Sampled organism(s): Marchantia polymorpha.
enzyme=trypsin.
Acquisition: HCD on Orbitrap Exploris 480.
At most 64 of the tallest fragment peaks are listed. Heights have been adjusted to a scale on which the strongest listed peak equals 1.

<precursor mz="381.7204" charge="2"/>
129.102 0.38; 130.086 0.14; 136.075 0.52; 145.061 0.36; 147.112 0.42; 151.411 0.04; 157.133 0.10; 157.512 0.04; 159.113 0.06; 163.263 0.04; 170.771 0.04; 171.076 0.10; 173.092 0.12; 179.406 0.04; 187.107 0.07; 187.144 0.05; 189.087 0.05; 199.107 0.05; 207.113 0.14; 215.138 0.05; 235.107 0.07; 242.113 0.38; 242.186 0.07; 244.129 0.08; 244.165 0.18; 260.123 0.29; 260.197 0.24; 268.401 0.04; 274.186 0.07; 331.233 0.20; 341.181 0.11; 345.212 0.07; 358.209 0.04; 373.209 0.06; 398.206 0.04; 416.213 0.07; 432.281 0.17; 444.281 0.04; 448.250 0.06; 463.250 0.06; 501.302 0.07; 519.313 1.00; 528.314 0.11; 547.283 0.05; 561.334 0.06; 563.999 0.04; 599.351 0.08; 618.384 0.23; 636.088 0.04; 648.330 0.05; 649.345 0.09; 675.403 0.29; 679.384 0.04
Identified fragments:
147.112 → y1 +K
260.197 → y2 +I
331.233 → y3 +A
432.281 → y4 +T
519.313 → y5 +S
618.384 → y6 +V
675.403 → y7 +G
145.061 → b2 +SG
244.129 → b3 +V
129.102 → y1-H2O
130.086 → y1-NH3
242.186 → y2-H2O
501.302 → y5-H2O
373.209 → prec-NH3^2+
159.113 → internal VS-CO
171.076 → internal ST-H2O
173.092 → internal TA
187.107 → internal VS
189.087 → internal ST
242.113 → internal STA-H2O
260.123 → internal STA
Possible peptides:
1. SGVSTAIK (0.99)
Formula: C32H59N9O12
Monoisotopic mass: 761.4283 Da
Intensity explained: 66%
Measured neutral mass: 761.426 Da
Order not fixed by the main ion series: none